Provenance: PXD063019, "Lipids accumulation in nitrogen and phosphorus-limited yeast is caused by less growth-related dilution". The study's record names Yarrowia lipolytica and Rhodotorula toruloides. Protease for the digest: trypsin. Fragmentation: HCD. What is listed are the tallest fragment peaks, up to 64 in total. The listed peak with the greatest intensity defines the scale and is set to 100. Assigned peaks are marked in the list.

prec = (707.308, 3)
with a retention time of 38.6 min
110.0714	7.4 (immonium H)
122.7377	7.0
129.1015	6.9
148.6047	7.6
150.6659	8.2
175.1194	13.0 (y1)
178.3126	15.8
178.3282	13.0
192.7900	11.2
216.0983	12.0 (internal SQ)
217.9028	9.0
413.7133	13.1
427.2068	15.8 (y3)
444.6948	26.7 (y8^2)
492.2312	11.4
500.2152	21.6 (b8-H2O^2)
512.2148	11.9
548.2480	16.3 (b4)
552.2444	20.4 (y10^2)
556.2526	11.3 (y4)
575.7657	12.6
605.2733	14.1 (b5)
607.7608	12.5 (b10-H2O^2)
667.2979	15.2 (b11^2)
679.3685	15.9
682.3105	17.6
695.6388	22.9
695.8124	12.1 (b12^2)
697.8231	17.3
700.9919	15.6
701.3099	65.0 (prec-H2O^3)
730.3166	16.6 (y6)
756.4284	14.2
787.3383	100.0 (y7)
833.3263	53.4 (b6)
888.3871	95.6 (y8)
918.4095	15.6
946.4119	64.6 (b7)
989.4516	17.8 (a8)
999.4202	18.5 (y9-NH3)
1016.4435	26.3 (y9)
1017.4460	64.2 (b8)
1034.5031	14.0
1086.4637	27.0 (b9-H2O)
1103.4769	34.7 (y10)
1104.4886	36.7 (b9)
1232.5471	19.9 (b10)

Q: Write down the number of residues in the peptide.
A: Length: 18 residues.

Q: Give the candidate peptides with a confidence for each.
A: ERFDGC(nem)LASQTGSSEHDR, probability 0.98

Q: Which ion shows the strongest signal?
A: At m/z 787.3383 the ion is y7, which denotes the last 7 residues (GSSEHDR), charge 1+.

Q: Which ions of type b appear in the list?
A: b4, b5, b6, b7, b8, b9, b10, b11 and b12.